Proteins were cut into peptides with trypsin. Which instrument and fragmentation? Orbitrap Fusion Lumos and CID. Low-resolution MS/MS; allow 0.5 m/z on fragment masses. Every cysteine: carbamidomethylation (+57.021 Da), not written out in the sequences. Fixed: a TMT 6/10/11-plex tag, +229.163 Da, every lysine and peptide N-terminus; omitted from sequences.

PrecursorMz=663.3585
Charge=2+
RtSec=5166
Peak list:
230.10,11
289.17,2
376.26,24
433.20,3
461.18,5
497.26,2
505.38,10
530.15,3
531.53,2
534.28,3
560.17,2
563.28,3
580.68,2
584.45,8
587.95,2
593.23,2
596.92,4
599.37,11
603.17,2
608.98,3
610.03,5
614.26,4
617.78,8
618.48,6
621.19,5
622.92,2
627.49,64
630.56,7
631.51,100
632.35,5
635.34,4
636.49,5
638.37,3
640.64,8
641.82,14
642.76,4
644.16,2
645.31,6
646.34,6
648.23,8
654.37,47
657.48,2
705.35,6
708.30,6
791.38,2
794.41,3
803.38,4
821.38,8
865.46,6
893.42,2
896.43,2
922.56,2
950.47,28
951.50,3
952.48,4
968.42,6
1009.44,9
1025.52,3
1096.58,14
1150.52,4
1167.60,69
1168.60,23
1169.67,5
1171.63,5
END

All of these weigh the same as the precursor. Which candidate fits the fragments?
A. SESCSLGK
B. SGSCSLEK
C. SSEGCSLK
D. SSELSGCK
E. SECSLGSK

Candidate B. Looking at matched b and y ions, we get 6 for A, 13 for B, 5 for C, 7 for D and 4 for E.

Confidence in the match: almost certain, 99%
Marked peaks: [(654.37, "prec-H2O++"), (950.47, "b_7"), (376.26, "y_1"), (505.38, "y_2 or y_7++"), (1009.44, "y_7"), (821.38, "b_6"), (865.46, "y_5"), (705.35, "y_4"), (708.30, "b_5"), (618.48, "y_3"), (621.19, "b_4"), (461.18, "b_3"), (952.48, "y_6"), (803.38, "b_6-H2O"), (951.50, "b_7 isotope"), (603.17, "b_4-H2O"), (289.17, "a_1")]